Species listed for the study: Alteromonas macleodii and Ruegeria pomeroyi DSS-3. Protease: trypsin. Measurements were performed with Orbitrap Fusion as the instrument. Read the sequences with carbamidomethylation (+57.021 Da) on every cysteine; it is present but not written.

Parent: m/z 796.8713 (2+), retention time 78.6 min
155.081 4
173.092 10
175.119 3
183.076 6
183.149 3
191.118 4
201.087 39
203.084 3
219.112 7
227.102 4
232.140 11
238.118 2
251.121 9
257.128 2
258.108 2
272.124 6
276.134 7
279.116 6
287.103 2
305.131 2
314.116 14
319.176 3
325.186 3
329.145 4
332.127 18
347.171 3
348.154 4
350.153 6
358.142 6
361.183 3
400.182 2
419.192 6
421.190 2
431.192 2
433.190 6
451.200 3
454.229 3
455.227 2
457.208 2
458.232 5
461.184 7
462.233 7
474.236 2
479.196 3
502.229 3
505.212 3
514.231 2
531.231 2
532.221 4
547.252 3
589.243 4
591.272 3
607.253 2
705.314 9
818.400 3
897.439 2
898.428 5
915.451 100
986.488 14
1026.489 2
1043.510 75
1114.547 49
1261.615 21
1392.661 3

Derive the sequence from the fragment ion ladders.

Precursor m/z 796.8713 at 2+ works out to 1591.728 Da neutral mass.

y-ion ladder, read starting at the C-terminus, from H2O plus a proton (19.018):
y1 175.119: +156.101 = R
y2 232.140: +57.021 = G
y3 361.183: +129.043 = E
y4 462.233: +101.050 = T
y5 591.272: +129.039 = E
y6 705.314: +114.042 = N
y7 818.400: +113.086 = L/I
y8 915.451: +97.051 = P
y9 986.488: +71.037 = A
y10 1043.510: +57.022 = G
y11 1114.547: +71.037 = A
y12 1261.615: +147.068 = F
y13 1392.661: +131.046 = M
Remainder from the last y ion to MH+: 200.07 = possibly A + E

b ladder (N-terminus first), start = proton (1.007):
b2 201.087: +200.080 = possibly A + E
b3 332.127: +131.040 = M
b4 479.196: +147.069 = F
b? 607.253: +128.057 = possibly Q, or A + G

What the steps support is <gap 200.080>MFAGAPLNETEGR; they leave the rest open. I and L are not distinguished.

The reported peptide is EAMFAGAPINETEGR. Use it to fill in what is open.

Gap 200.080 -> EA (200.080)
The peptide's calculated mass is 1591.730 Da.

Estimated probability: 99%
Peak assignments: 915.451 is y8, 1043.510 is y10, 1114.547 is y11, 201.087 is b2, 1261.615 is y12, 332.127 is b3, 986.488 is y9, 314.116 is b3-18, 232.140 is y2, 173.092 is a2, 251.121 is int(MF-28), 705.314 is y6, 276.134 is int(FAG), 462.233 is y4, 461.184 is b4-18, 219.112 is int(FA), 350.153 is int(AMF), 183.076 is b2-18, 279.116 is int(MF), 458.232 is y8(2+), 898.428 is y8-17, 532.221 is b5-18, 589.243 is b6-18, 191.118 is int(FA-28), 347.171 is int(FAGA), 451.200 is a4, 175.119 is y1, 818.400 is y7, 591.272 is y5, 479.196 is b4, 325.186 is int(PIN), 203.084 is int(AM), 1392.661 is y13, 361.183 is y3, 454.229 is int(PINE), 1026.489 is y10-17, 607.253 is b6, 421.190 is int(AMFA), 897.439 is y8-18